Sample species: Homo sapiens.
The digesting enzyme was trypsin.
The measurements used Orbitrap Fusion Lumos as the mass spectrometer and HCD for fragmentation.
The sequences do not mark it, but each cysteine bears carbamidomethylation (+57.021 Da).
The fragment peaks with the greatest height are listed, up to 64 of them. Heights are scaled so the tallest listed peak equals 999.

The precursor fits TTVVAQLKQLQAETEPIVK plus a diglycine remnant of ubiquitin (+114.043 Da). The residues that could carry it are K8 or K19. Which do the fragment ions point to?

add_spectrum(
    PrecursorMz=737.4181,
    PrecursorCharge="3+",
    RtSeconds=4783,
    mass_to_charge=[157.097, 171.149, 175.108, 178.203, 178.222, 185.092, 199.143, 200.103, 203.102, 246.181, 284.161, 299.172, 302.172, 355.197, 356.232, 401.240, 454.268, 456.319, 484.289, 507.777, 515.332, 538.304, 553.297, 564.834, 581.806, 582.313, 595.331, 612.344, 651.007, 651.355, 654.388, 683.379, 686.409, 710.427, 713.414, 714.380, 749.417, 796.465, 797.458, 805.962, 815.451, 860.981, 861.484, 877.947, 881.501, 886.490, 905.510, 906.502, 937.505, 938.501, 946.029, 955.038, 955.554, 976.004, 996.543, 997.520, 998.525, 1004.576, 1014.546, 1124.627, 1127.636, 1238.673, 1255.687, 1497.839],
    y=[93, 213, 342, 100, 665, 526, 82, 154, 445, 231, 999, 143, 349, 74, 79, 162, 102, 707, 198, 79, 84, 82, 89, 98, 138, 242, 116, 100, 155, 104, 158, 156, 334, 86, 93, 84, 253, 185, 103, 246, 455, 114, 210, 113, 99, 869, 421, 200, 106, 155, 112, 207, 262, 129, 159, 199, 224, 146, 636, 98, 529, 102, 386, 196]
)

It is K8, and not K19, that fits y4 at 456.319, y8 at 886.490 and y9 at 1014.546. The residue carrying it is K8: TTVVAQLK[GG]QLQAETEPIVK.

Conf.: 99%
Assignments:
246.18  y2
456.32  y4
686.41  y6
815.45  y7
886.49  y8
1014.55  y9
507.78  y9²⁺
1127.64  y10
1255.69  y11
1497.84  y12
749.42  y12²⁺
805.96  y13²⁺
905.51  y15²⁺
955.04  y16²⁺
1004.58  y17²⁺
203.10  b2
302.17  b3
401.24  b4
713.41  b7
955.55  b8
996.54  y9-H2O
997.52  y9-NH3
1238.67  y11-NH3
860.98  y14-H2O²⁺
861.48  y14-NH3²⁺
946.03  y16-H2O²⁺
185.09  b2-H2O
284.16  b3-H2O
454.27  b5-H2O
175.11  a2
171.15  internal VV-CO
199.14  internal VV
200.10  internal AQ
299.17  internal VAQ
356.23  internal LK[GG]
484.29  internal QLK[GG]
612.34  internal QLK[GG]Q
998.53  y9-NH3 isotope